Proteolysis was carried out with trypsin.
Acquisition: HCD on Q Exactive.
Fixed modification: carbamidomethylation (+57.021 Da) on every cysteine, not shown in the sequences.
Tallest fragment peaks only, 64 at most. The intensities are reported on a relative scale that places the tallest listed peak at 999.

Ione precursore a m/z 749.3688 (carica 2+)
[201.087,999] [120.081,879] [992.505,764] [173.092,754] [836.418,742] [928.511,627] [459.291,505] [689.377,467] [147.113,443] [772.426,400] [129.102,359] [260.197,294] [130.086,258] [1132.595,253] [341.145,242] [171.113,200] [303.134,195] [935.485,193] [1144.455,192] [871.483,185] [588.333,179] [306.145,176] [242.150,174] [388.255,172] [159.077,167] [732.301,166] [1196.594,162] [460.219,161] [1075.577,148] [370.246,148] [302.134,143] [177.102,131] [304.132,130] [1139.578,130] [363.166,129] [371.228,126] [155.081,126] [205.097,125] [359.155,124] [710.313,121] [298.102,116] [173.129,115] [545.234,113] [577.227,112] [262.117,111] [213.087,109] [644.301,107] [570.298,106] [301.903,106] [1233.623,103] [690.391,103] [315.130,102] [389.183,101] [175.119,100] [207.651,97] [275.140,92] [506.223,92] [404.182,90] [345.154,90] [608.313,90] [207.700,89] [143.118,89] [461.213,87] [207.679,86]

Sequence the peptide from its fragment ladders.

At charge 2+, a precursor m/z of 749.3688 gives a neutral mass of 1496.723 Da.

y-ion series, C-terminus onward, starting at 19.018 (water plus a proton):
y1 147.113: +128.095 = K
y2 260.197: +113.084 = L/I
y3 388.255: +128.058 = Q
y4 459.291: +71.036 = A
y5 588.333: +129.042 = E
y6 689.377: +101.044 = T
y7 836.418: +147.041 = M(+15.99)
y8 935.485: +99.067 = V
y9 992.505: +57.020 = G
y10 1139.578: +147.073 = F
y11 1196.594: +57.016 = G
MH+ exceeds the last y ion by 301.14, corresponding to unidentified residues

b series, N-terminal residue first, counted from a proton (1.007):
b2 201.087: +200.080 = a gap consistent with A + E
b3 302.134: +101.047 = T
b4 359.155: +57.021 = G
b5 506.223: +147.068 = F

From these steps alone: [200.080]TGFGVM(+15.99)TEAQLK. I and L are not distinguished.

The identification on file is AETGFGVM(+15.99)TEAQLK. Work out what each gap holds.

Gap 200.080 -> AE (200.080)
Its calculated mass is 1496.718 Da, and the precursor gives 1496.723.

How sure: confident, 99%
Peak annotations: 120.081 -> immonium F; 129.102 -> y1-H2O; 130.086 -> y1-NH3; 147.113 -> y1; 159.077 -> int. TG; 173.092 -> a2; 177.102 -> int. GF-CO; 201.087 -> b2; 205.097 -> int. GF; 242.150 -> int. QL; 260.197 -> y2; 262.117 -> int. GFG; 302.134 -> b3; 304.132 -> int. GVM(+15.99); 306.145 -> int. TGF; 341.145 -> b4-H2O; 359.155 -> b4; 363.166 -> int. TGFG; 370.246 -> y3-H2O; 371.228 -> y3-NH3; 388.255 -> y3; 459.291 -> y4; 506.223 -> b5; 545.234 -> b6-H2O; 588.333 -> y5; 644.301 -> b7-H2O; 689.377 -> y6; 836.418 -> y7; 871.483 -> y8-CH4SO; 928.511 -> y9-CH4SO; 935.485 -> y8; 992.505 -> y9; 1075.577 -> y10-CH4SO; 1132.595 -> y11-CH4SO; 1139.578 -> y10; 1196.594 -> y11